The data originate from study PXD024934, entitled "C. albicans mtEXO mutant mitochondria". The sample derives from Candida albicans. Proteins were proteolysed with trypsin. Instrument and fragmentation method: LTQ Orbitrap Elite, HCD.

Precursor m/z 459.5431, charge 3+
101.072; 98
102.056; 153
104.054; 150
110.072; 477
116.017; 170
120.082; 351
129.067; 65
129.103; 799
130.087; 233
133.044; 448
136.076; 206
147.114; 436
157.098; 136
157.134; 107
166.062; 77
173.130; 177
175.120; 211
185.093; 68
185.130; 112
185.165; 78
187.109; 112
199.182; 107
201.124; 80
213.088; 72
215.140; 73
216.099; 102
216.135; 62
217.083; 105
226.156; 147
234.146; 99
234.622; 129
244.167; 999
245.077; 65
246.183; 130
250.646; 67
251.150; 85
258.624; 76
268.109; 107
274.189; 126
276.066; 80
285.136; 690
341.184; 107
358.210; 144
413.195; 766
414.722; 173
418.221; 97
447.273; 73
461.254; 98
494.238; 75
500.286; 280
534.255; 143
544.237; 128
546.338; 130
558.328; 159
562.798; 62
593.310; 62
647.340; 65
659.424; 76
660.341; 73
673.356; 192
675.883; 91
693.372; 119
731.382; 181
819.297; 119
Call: FHQMC[+57.0215]DVTNPK
Probability: 99%
PTMs: carbamidomethylation on C5
Calculated monoisotopic mass: 1375.6013 Da
Mass error: +4.5 ppm
Share of listed intensity explained: 60%
Cleavages seen: 8 of 10
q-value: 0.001
Protein match: ATP-dependent permease (ADP1, A0A1D8PT53)
Location: 174-184
Observed mass: 1375.607 Da
Peak labels: 101.072: immonium Q; 104.054: immonium M; 110.072: immonium H; 120.082: immonium F; 129.103: y1-H2O; 130.087: y1-NH3; 133.044: immonium C(cam); 147.114: y1; 173.130: internal VT-CO; 201.124: internal VT; 216.099: internal TN; 226.156: y2-H2O; 244.167: y2; 276.066: internal C[+57.0215]D; 285.136: b2; 341.184: y3-NH3; 358.210: y3; 413.195: b3; 544.237: b4; 558.328: y5; 673.356: y6; 819.297: b6